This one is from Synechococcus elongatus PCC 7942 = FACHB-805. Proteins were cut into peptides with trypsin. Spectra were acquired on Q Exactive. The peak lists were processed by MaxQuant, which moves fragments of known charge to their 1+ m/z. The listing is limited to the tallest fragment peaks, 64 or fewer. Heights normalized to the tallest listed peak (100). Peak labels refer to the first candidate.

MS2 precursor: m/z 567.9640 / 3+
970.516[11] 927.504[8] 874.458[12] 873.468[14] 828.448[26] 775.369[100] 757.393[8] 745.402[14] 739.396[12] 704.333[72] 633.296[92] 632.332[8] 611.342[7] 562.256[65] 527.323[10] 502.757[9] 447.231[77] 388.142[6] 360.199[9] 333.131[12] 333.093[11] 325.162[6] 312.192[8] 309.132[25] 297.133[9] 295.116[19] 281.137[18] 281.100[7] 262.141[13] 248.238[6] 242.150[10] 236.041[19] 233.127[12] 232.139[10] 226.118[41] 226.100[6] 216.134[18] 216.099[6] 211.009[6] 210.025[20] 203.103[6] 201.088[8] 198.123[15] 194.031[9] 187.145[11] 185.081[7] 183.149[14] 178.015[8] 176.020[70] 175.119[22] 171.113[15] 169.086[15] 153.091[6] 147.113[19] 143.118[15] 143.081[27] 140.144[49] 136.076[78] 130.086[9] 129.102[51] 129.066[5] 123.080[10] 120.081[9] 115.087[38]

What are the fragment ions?
ion	m/z
y1	175.12
y2	232.14
y3	360.20
y4	447.23
y5	562.26
y6	633.30
y7	704.33
y8	775.37
b2	216.13
b5	527.32
b8	828.45
b2-H2O	198.12
b6-NH3	611.34
b7-H2O	739.40
internal-AA-CO	115.09
internal-AA	143.08
internal-AV-CO	143.12
internal-AV	171.11
internal-EA	201.09
internal-SQ	216.10
internal-AVA	242.15
internal-TPL	312.19

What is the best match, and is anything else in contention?
SKTPLTEAVAAADSQGR (99%)